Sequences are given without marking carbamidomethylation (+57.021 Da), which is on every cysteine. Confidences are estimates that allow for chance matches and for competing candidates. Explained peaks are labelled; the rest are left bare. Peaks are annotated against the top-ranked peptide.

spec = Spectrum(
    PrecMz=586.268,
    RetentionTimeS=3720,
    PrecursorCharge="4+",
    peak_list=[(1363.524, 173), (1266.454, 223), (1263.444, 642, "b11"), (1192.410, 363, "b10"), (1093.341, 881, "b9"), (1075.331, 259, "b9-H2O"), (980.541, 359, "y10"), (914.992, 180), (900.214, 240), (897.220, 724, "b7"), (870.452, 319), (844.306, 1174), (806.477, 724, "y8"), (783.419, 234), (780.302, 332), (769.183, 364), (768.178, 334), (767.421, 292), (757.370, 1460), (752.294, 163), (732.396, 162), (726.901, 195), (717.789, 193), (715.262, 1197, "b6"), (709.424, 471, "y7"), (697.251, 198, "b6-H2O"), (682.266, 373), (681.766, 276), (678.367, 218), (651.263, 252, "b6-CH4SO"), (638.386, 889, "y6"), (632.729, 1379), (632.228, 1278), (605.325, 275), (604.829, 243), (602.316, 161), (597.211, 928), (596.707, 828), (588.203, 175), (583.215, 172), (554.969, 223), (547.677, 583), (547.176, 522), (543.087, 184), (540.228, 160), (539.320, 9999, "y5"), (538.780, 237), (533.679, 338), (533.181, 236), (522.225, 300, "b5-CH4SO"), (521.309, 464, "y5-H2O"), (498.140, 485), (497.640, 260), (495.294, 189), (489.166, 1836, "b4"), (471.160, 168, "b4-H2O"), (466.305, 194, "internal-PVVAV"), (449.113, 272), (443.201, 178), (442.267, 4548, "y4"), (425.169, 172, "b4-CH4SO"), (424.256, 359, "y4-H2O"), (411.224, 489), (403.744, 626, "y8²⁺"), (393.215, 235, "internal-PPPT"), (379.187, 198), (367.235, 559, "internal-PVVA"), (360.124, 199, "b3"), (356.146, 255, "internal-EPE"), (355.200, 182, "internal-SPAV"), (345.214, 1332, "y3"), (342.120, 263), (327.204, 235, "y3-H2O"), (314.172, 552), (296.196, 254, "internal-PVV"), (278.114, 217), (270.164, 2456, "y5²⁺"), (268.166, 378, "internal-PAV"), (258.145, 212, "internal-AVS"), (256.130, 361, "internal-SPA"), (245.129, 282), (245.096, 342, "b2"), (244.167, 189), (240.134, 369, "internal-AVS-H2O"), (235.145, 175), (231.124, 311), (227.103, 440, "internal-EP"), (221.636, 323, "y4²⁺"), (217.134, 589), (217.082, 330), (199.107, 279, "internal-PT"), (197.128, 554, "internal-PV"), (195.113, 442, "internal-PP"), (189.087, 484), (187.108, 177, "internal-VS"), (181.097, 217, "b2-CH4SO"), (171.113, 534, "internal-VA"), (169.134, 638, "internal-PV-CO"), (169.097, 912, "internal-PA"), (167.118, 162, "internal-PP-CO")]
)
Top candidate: M(ox)PDEPEEPVVAVSSPAVPPPTK, carrying an iron(III) ion in place of three protons (+52.911 Da) at an undetermined site, probability 90%
Source protein: Bromodomain-containing protein 4 (BRD4, O60885)
Protein positions: 457-478
Taxon: Homo sapiens
Neutral mass: 2341.043 Da

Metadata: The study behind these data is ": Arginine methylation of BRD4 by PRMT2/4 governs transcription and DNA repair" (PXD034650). The biological source of the sample is Homo sapiens. The sample was digested using trypsin. Measured on Orbitrap Fusion Lumos (HCD).